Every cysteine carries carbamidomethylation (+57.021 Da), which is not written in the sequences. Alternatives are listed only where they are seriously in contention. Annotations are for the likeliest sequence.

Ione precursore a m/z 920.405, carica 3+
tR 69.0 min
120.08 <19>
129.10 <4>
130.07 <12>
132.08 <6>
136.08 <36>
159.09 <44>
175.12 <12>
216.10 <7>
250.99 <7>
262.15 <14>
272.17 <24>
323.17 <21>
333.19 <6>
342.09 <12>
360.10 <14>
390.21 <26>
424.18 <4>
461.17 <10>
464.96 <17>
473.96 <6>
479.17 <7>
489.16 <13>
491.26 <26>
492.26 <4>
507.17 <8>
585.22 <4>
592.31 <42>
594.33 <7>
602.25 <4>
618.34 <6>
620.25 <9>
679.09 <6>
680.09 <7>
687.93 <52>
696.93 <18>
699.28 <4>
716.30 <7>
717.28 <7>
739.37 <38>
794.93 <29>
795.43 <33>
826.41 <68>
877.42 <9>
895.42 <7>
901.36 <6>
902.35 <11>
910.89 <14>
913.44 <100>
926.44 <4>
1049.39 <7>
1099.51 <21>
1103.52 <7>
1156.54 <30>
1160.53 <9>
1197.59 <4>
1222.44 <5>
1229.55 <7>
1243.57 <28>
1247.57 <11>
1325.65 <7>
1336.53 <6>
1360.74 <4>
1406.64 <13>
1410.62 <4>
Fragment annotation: {"175.12": "y1", "262.15": "y2", "333.19": "y3", "390.21": "y4", "491.26": "y5", "592.31": "y6", "739.37": "y7", "826.41": "y8", "913.44": "y9", "1099.51": "y10", "1156.54": "y11", "1243.57": "y12", "1406.64": "y13", "360.10": "b3", "507.17": "b4", "620.25": "b5", "895.42": "y9-H2O", "342.09": "b3-H2O", "489.16": "b4-H2O", "602.25": "b5-H2O", "716.30": "b6-H2O", "717.28": "b6-NH3", "901.36": "b8-H2O", "902.35": "b8-NH3", "1049.39": "b9-NH3", "1336.53": "b12-NH3", "479.17": "a4", "216.10": "GAS internal", "120.08": "immonium F", "136.08": "immonium Y", "159.09": "immonium W"}
Assignment: EDDFLNNAM[+15.9949]SSLYSGWSSFTTGASR (99%)
Mods: oxidation on M9
Chemical formula: C118H171N31O44S
Cleavages seen: 16 of 24
Organism: Homo sapiens
Precursor neutral mass: 2758.193 Da
Order not shown by the fragments: E1-D3, N6-L12

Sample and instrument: This one is from Homo sapiens. The protein sample was treated with trypsin for digestion. Frag. method: HCD.